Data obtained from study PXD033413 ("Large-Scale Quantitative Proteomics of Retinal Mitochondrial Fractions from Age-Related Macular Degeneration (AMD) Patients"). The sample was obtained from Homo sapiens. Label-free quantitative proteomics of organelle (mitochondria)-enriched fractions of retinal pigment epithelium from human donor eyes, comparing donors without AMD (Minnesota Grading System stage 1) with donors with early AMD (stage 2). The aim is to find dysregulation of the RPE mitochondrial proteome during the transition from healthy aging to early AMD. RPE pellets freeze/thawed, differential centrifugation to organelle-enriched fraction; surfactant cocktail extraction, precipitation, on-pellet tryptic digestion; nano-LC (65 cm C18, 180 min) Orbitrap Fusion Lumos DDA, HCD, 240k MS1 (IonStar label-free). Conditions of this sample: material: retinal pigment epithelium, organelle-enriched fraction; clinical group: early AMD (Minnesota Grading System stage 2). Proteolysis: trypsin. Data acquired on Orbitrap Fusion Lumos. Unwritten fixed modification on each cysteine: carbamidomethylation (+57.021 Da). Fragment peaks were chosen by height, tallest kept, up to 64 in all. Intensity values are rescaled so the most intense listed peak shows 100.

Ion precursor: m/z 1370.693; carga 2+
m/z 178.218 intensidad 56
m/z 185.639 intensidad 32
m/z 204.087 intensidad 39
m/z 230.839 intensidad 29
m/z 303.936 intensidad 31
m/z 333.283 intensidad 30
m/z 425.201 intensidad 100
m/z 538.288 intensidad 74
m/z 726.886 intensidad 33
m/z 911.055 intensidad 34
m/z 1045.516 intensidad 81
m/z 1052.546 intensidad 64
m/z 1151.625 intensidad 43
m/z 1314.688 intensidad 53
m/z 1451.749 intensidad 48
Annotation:
| m/z | ion |
|---|---|
| 1052.546 | y10 |
| 1151.625 | y11 |
| 1314.688 | y12 |
| 1451.749 | y13 |
| 1045.516 | y19(2+) |
| 425.201 | b4 |
| 538.288 | b5 |
Candidates:
1) [Gln->pyro-Glu]-QAELLLPGAEFHHYVGGPTETHVVR (confidence 90%)
Modified residues: cyclisation to pyroglutamate on the N-terminus; Theoretical neutral mass: 2739.3769 Da; Explained intensity: 62%; Bonds covered: 7 of 24; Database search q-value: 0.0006; Source protein: Tripeptidyl-peptidase 1 (TPP1, O14773); Position in protein: 128-152; Taxon: Homo sapiens; Measured neutral mass: 2739.371 Da